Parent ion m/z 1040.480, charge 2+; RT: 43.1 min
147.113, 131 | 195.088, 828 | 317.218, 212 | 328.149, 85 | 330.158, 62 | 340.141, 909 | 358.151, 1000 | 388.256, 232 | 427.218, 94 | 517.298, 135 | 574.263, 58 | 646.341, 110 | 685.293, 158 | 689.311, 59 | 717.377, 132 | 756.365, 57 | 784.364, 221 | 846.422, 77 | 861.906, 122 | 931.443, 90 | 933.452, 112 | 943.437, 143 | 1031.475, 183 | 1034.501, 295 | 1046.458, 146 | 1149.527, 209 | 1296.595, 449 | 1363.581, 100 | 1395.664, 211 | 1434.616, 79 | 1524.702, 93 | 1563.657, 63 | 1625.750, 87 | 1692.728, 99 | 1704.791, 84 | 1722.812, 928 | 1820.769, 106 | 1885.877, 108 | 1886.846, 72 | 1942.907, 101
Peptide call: HGYPTEVFDTSEAEEAGLK - 0.99
Chemical formula: C91H134N22O34 | Matched intensity: 97% | Cleavages seen: 18 of 18 | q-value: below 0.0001 | From protein: Peptide chain release factor 2 (prfB, Q0RR11) | Position in protein: 156-174 | Protein's organism: Frankia alni | Residues the ladder does not order: none
Fragment annotation: y1 (147.113) | y3 (317.218) | y4 (388.256) | y5 (517.298) | y6 (646.341) | y7 (717.377) | y8 (846.422) | y9 (933.452) | y10 (1034.501) | y11 (1149.527) | y12 (1296.595) | y13 (1395.664) | y14 (1524.702) | y15 (1625.750) | y16 (1722.812) | y16^2 (861.906) | y17 (1885.877) | y17^2 (943.437) | y18 (1942.907) | b2 (195.088) | b3 (358.151) | b6 (685.293) | b7 (784.364) | b9 (1046.458) | b10^2 (574.263) | b12 (1363.581) | b13 (1434.616) | b14 (1563.657) | b17 (1820.769) | y16-18 (1704.791) | b3-18 (340.141) | a3 (330.158) | a7 (756.365) | prec-18^2 (1031.475) | int(PTE) (328.149) | int(PTEV) (427.218) | int(PTEVFD) (689.311)

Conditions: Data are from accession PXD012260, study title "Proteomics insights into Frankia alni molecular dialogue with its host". Species of origin: Frankia alni ACN14a. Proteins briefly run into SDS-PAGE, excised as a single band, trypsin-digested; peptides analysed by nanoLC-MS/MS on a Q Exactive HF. Conditions of this sample: strain: ACN14a. Digestion enzyme: trypsin.